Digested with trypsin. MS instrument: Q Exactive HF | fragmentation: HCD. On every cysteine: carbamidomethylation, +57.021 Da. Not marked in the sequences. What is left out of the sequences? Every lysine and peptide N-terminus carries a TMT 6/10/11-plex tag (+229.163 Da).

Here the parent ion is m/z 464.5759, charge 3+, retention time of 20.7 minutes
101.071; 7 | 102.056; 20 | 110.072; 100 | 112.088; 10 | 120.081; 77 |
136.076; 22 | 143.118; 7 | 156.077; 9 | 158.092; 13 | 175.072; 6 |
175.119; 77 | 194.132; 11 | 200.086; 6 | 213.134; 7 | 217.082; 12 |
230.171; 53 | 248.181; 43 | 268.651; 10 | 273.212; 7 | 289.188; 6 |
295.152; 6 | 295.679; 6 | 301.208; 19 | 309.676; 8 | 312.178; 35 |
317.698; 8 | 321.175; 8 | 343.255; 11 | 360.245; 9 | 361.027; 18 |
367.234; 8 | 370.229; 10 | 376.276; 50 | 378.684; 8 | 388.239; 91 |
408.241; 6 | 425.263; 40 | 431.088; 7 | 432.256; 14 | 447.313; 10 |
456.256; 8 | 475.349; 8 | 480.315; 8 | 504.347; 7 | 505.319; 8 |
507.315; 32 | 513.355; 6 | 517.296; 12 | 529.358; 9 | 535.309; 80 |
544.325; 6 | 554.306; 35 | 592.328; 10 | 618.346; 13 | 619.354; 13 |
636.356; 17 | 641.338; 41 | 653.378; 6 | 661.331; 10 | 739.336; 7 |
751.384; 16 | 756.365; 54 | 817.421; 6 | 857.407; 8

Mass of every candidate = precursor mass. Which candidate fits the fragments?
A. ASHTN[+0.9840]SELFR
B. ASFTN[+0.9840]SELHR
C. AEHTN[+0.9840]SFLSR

ASFTN[+0.9840]SELHR, option B. Totals of matched b and y ions: 3 for A, 15 for B and 2 for C.

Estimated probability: 99%
Assignments: 175.12: y1, 312.18: y2, 425.26: y3, 213.13: y3^2+, 554.31: y4, 641.34: y5, 321.18: y5^2+, 756.37: y6, 378.68: y6^2+, 857.41: y7, 301.21: b1, 388.24: b2, 535.31: b3, 636.36: b4, 751.38: b5, 158.09: y1-NH3, 295.15: y2-NH3, 268.65: y4-H2O^2+, 739.34: y6-NH3, 370.23: b2-H2O, 517.30: b3-H2O, 618.35: b4-H2O, 273.21: a1, 360.25: a2, 507.32: a3, 217.08: int TN[+0.9840], 102.06: imm. E, 110.07: imm. H, 112.09: imm. R-NH3, 120.08: imm. F, 230.17: whole tag